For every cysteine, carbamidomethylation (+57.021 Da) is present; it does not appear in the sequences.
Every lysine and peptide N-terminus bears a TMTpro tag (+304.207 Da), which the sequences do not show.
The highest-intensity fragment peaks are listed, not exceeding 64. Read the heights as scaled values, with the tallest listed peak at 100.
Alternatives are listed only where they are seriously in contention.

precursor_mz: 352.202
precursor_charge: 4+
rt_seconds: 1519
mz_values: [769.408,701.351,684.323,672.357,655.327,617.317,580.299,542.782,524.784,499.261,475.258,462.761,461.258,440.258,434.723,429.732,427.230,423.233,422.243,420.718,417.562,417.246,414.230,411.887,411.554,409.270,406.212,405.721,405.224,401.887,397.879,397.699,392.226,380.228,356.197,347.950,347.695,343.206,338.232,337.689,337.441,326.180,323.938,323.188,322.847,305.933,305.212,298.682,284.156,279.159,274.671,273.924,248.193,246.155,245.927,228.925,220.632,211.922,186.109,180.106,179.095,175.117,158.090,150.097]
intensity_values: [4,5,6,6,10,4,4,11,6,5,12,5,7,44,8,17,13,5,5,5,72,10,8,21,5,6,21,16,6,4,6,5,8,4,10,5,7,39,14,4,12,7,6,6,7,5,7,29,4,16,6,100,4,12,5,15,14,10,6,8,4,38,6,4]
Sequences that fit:
1. SRFDRPPAR (0.99)
Chemical formula: C55[13C]7H101N19[15N]2O16 | Intensity explained: 36% | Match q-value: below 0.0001 | Observed mass: 1404.779 Da
Ions assigned: {"158.090": "y1-NH3", "175.117": "y1", "220.632": "y4++", "246.155": "y2", "274.671": "b2++", "298.682": "y5++", "305.212": "tag ion", "322.847": "b5+++", "326.180": "y3-NH3", "343.206": "y3", "347.695": "p-H2O++++", "347.950": "p-NH3++++", "356.197": "y6++", "405.721": "b4++", "423.233": "y4-NH3", "429.732": "y7++", "440.258": "y4", "475.258": "b5-NH3++", "499.261": "y8-NH3++"}

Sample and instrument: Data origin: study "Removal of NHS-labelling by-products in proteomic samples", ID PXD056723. Species listed for the study: Homo sapiens and Bos taurus. Proteins were digested with trypsin. Instrument = Orbitrap Ascend; fragmentation = HCD.